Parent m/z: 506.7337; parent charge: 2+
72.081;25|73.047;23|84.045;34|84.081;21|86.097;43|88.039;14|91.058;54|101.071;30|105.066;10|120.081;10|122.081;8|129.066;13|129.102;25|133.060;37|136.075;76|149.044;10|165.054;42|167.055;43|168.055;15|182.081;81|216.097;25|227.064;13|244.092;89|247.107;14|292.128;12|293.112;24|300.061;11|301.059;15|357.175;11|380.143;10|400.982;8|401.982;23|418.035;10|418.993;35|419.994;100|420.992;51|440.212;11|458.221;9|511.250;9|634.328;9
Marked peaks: 182.081 [y1]; 244.092 [b2]; 357.175 [b3]; 458.221 [b4]; 292.128 [y2-H2O]; 293.112 [y2-NH3]; 380.143 [y3-NH3]; 227.064 [b2-NH3]; 440.212 [b4-H2O]; 511.250 [b5-H2O]; 88.039 [a1]; 216.097 [a2]; 84.045 [immonium Q-NH3]; 86.097 [immonium L/I]; 101.071 [immonium Q]; 136.075 [immonium Y]
Putative IDs:
- DQITASSQY 0.99
Formula: C42H65N11O18
Protein match: Neuropilin-1 (NRP1, O14786)
Taxon: Homo sapiens
Precursor neutral mass: 1011.453 Da
Order not shown by the fragments: D1-Q2, A5-Q8

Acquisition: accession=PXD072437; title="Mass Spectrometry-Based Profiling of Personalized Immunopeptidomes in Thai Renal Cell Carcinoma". The biological source of the sample is Homo sapiens. Conditions of this sample: material: kidney tumour tissue; clinical group: renal cell carcinoma; extract: HLA class I immunopeptides (W6/32 immunoprecipitation); fraction: 11. The samples were not digested with a protease. For these measurements the instrument was Q Exactive HF.